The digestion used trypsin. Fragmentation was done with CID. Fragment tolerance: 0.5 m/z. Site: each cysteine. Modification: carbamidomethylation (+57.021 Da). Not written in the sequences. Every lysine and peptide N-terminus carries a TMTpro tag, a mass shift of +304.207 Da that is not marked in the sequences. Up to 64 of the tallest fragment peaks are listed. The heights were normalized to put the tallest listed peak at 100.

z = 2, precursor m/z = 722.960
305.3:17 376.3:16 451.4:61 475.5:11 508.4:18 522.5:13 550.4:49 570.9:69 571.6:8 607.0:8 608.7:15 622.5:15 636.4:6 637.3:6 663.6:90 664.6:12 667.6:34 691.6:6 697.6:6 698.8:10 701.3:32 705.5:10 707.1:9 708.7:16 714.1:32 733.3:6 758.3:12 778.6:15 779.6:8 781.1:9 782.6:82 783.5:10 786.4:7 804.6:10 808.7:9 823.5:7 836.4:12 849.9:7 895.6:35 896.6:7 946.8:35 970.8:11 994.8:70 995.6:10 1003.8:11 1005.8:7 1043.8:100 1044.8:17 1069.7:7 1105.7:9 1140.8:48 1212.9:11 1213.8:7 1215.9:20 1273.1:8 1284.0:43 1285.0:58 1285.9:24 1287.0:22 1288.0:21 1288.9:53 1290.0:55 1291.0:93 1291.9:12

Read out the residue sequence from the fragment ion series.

For the precursor at m/z 722.960 in charge state 2+, the neutral mass is 1443.905 Da.

y ladder, starting at 19.018 for water plus a proton, read from the C-terminus:
y1 451.4: +432.4 = K(+304.21)
y2 550.4: +99.0 = V
y3 663.6: +113.2 = L/I
y4 778.6: +115.0 = D
y6 946.8: +168.2 = a gap (could be A + P, in either order)
y7 1043.8: +97.0 = P
What is left from the last y ion to MH+: 401.1 = P with the terminal +304.21

The b-ion series, read from the N-terminus, with a start of 1.007 (one proton):
b(n) 667.6: +666.6 = unidentified residues
b(n) 782.6: +115.0 = D
b(n) 895.6: +113.0 = L/I
b(n) 994.8: +99.2 = V
MH+ minus water minus the last b ion: 432.1 = K(+304.21)

Partial sequence: PP<168.2>DLVK. Each L may be isoleucine.

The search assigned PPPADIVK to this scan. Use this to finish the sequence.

PA weighs 168.090, for the gap of 168.2.
Total: 1443.895 Da calculated, 1443.905 Da from the precursor.

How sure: 99%
What each peak is:
451.4 y1
522.5 y7++
550.4 y2
663.6 y3
664.6 y3 isotope
667.6 b4
714.1 p-H2O++
778.6 y4
779.6 y4 isotope
782.6 b5
783.5 b5 isotope
895.6 b6
896.6 b6 isotope
946.8 y6
994.8 b7
995.6 b7 isotope
1043.8 y7
1044.8 y7 isotope